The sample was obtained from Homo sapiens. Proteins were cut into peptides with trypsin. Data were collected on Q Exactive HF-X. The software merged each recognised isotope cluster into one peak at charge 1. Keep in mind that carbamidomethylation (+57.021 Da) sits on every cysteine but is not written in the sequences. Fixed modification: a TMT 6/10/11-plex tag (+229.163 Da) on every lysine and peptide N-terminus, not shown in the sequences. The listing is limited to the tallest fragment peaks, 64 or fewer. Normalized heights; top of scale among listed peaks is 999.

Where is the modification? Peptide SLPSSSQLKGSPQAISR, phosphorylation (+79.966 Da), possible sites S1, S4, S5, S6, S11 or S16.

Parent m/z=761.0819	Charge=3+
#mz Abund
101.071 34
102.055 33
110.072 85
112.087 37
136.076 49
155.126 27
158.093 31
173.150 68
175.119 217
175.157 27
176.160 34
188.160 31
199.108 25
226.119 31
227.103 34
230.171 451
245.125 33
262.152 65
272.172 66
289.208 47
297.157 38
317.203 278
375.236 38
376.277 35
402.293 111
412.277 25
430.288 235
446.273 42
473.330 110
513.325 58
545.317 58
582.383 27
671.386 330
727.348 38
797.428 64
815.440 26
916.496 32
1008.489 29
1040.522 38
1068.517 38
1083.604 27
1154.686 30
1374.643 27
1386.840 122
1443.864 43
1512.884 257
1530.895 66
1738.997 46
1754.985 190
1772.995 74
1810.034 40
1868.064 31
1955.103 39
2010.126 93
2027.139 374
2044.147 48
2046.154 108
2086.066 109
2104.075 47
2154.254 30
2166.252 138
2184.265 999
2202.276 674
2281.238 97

SLPSSSQLKGS[Phospho]PQAISR, with S11 as the site. When tested against b(7) at 916.496, b(9) at 1386.840 and b(10) at 1443.864, the placement at S11 holds and the placement at S6 does not. Compatible with y(2) at 262.152, y(4) at 446.273 and y(6) at 671.386: S11. Not compatible: S16. A modification at S11 accounts for b(7) at 916.496, b(9) at 1386.840 and b(10) at 1443.864, whereas one at S5 does not.

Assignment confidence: confident, 99%
Peaks accounted for: 101.071 [immonium Q]; 112.087 [immonium R-NH3]; 158.093 [y(1)-NH3]; 175.119 [y(1)]; 230.171 [whole tag]; 245.125 [y(2)-NH3]; 262.152 [y(2)]; 289.208 [a(1)]; 297.157 [int(PQA)]; 317.203 [b(1)]; 375.236 [y(3)]; 402.293 [a(2)]; 412.277 [b(2)-H2O]; 430.288 [b(2)]; 446.273 [y(4)]; 671.386 [y(6)]; 797.428 [y(8)-H3PO4]; 916.496 [b(7)]; 1154.686 [y(9)-H3PO4]; 1386.840 [b(9)]; 1443.864 [b(10)]; 1512.884 [b(11)-H3PO4]; 2281.238 [precursor]